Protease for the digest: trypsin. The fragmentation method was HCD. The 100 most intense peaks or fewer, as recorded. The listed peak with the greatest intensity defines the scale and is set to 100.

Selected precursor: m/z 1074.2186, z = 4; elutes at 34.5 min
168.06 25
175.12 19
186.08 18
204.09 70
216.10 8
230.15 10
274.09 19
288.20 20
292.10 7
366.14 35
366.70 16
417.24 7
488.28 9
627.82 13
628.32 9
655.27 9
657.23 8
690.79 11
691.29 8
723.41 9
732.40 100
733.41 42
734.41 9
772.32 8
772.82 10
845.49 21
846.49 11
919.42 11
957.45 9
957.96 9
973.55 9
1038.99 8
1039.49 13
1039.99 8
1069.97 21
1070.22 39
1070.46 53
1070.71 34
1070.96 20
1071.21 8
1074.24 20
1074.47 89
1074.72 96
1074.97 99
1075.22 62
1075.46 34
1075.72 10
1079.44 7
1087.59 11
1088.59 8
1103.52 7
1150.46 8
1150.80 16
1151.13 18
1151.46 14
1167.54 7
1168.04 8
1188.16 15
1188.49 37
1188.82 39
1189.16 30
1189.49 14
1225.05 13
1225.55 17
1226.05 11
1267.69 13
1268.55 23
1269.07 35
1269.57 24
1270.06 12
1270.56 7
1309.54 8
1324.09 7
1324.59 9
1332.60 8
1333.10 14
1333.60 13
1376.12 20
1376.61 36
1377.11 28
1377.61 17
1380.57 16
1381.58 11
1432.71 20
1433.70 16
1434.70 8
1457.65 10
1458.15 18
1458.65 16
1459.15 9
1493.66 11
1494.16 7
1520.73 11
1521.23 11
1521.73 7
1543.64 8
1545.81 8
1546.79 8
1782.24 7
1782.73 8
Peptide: TKLEC(cam)ESAC(cam)TEAYSQSDEQYAC(cam)HLGC(cam)QNQLPFAELR
Confidence: 99%
Mass error: -1.3 ppm | Share of listed intensity explained: 48% | Cleavages seen: 20 of 35 | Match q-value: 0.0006 | Order taken from the database: T1-K2, L3-A8, T10-E11, Q15-S16, E18-Q19, A21-L24, G25-Q27, P31-F32
Peak labels: y1 175.12; y2 288.20; y3 417.24; y4 488.28; y6 732.40; y6^2 366.70; y7 845.49; y8 973.55; y9 1087.59; y12 1432.71; y16^2 957.45; y17^2 1038.99; y19^2 1167.54; y20^2 1225.05; y22^2 1332.60; y23^2 1376.12; y24^2 1457.65; b2 230.15; b8 919.42; b9 1079.44; b11 1309.54; b11^2 655.27; b12 1380.57; b12^2 690.79; b13 1543.64; b13^2 772.32; b29^3 1150.46; b30^3 1188.16; y22-NH3^2 1324.09; int SQ 216.10; b12^2 13C 691.29; y6 13C 733.41; y6 13C2 734.41; b13^2 13C 772.82; y7 13C 846.49; y16^2 13C 957.96; y17^2 13C 1039.49; y17^2 13C2 1039.99; y9 13C 1088.59; b29^3 13C 1150.80; b29^3 13C2 1151.13; b29^3 13C3 1151.46; y19^2 13C 1168.04; b30^3 13C 1188.49; b30^3 13C2 1188.82; b30^3 13C3 1189.16; y20^2 13C 1225.55; y20^2 13C2 1226.05; y22-NH3^2 13C 1324.59; y22^2 13C 1333.10; y22^2 13C2 1333.60; y23^2 13C 1376.61; y23^2 13C2 1377.11; y23^2 13C3 1377.61; b12 13C 1381.58; y12 13C 1433.70; y12 13C2 1434.70; y24^2 13C 1458.15; y24^2 13C2 1458.65; y24^2 13C3 1459.15